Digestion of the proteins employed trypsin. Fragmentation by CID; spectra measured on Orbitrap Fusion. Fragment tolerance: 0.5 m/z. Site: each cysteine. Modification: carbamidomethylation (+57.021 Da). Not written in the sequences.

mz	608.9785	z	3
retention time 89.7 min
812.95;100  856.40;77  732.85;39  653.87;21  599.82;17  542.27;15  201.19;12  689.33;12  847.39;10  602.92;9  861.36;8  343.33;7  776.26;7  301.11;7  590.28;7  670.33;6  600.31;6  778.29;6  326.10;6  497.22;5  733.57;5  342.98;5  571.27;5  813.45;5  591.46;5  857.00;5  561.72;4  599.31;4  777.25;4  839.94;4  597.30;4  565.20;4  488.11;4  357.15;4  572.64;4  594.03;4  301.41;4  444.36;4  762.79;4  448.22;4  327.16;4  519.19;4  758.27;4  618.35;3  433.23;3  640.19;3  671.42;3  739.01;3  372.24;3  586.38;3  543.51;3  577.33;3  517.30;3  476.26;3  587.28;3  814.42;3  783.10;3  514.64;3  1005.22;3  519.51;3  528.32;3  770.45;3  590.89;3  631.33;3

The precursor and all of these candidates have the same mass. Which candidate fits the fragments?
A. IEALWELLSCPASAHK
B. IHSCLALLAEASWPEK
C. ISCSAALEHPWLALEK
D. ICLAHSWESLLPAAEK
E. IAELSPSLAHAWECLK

C fits best. Matched b and y ions by option: 5 for A, 4 for B, 13 for C, 6 for D and 4 for E.

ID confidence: 0.99
Explained peaks: 812.95 y14++, 856.40 y7 or y15++, 732.85 y13++, 653.87 y11++, 542.27 y14+++, 201.19 b2, 689.33 y12++, 847.39 y15-H2O++, 602.92 prec-H2O+++, 590.28 b6, 839.94 b15++, 448.22 b4, 519.19 b5